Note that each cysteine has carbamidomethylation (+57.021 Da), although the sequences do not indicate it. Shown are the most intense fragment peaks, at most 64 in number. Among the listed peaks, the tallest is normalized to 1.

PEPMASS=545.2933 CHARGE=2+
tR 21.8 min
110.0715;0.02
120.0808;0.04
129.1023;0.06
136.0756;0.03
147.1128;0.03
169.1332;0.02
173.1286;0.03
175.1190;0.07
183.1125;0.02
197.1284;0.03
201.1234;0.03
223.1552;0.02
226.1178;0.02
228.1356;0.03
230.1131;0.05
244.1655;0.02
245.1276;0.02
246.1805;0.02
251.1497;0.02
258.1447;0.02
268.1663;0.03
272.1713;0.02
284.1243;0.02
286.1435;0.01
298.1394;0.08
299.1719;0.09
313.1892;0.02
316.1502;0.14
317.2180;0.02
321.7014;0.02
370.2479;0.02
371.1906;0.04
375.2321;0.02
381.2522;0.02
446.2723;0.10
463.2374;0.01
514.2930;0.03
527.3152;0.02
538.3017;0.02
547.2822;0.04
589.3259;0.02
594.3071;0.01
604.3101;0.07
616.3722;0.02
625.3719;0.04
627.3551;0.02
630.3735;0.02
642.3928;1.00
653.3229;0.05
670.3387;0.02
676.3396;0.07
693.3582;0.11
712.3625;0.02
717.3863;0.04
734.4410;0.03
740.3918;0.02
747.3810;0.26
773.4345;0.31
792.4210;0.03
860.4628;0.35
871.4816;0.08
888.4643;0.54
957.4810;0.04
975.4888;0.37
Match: LSDMPVAISR selected as M+1
Confidence: 90%
Alternatives: TQIAQELMR (5%)
Modifications: none
Chemical formula: C46H81N13O15S
Monoisotopic mass: 1087.5696 Da
Share of listed intensity explained: 60%
Precursor neutral mass: 1088.572 Da (M+1 peak)
Order taken from the database: P5-V6, I8-S9
Peak annotations (best match):
- y1, 175.1190
- y3, 375.2321
- y4, 446.2723
- y6, 642.3928
- y6++, 321.7014
- y7, 773.4345
- y8, 888.4643
- y9, 975.4888
- b2, 201.1234
- b3, 316.1502
- y2-NH3, 245.1276
- y6-NH3, 625.3719
- y6-NH3++, 313.1892
- y9-H2O, 957.4810
- b2-H2O, 183.1125
- b3-H2O, 298.1394
- a2, 173.1286
- internal PV-CO, 169.1332
- internal PV, 197.1284
- internal PVA, 268.1663
- internal PVAI, 381.2522

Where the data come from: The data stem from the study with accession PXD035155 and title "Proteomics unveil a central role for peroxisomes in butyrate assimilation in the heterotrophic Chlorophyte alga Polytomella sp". Biological source: Polytomella sp. SAG 198.80. Conditions of this sample: strain: SAG 198.80; material: cells; medium: HAP medium with acetate (1 gC/L); time: exponential growth phase. The protease here was trypsin. Spectra were acquired on Q Exactive HF.